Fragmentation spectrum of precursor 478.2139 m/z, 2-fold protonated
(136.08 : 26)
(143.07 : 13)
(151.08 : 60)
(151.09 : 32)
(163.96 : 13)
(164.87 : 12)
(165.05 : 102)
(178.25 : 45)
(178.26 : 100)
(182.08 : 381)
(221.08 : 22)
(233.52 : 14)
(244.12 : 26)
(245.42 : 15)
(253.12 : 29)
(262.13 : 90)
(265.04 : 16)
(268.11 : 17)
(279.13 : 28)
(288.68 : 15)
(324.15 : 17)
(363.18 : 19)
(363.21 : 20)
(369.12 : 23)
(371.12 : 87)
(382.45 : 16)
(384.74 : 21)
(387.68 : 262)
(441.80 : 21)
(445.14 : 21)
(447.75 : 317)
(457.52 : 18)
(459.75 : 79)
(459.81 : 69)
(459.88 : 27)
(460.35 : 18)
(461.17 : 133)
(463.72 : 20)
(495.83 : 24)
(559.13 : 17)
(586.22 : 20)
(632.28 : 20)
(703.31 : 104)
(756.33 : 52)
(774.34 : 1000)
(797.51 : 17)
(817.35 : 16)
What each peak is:
182.08 y1 +Y
253.12 y2 +A
324.15 y3 +A
632.28 b6
703.31 b7 +A
774.34 b8 +A
756.33 b8-H2O
136.08 immonium Y
Ranked matches:
#1 PSSQTMAAY (confidence 35%)
#2 QAVADM(ox)AAY (confidence 20%)
#3 QPSTAM(ox)AAY (confidence 10%)
#4 anything else (confidence 35%)
More than one sequence is compatible with the scan.

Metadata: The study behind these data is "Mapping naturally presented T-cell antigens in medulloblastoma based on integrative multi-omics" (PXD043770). The sample was prepared from Homo sapiens. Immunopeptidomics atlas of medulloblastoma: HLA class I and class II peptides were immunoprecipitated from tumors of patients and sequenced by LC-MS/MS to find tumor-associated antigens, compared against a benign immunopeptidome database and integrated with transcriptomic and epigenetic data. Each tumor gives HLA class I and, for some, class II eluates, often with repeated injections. Sample details: material: brain tumor tissue; clinical group: medulloblastoma; extract: HLA class I immunoprecipitation (W6/32). No digest: the peptides were measured without adding a protease. Instrument: Orbitrap Fusion Lumos (fragmentation by CID).